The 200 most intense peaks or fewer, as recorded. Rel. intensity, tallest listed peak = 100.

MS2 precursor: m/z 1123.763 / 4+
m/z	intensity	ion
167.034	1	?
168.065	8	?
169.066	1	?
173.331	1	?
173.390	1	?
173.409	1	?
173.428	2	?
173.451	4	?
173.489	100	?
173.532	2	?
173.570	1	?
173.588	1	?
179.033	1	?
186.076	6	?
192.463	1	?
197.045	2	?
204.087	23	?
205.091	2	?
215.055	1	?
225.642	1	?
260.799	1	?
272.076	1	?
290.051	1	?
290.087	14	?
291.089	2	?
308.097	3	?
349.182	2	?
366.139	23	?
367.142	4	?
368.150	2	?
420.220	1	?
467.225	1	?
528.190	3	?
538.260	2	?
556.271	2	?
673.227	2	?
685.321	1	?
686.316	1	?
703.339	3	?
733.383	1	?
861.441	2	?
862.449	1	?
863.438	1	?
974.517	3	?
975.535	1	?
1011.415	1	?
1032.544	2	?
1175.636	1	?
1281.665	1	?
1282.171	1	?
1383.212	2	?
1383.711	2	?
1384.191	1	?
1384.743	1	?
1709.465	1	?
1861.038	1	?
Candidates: unassigned

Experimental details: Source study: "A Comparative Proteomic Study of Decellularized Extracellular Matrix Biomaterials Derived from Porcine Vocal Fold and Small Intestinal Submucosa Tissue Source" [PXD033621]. Species: Sus scrofa. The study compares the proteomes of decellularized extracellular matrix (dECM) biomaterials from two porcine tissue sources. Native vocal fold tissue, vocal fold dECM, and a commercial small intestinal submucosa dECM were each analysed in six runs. Sample details: material: small intestinal submucosa; treatment: decellularized (commercial). Proteins were proteolysed with trypsin. Note that the instrument was Orbitrap Fusion.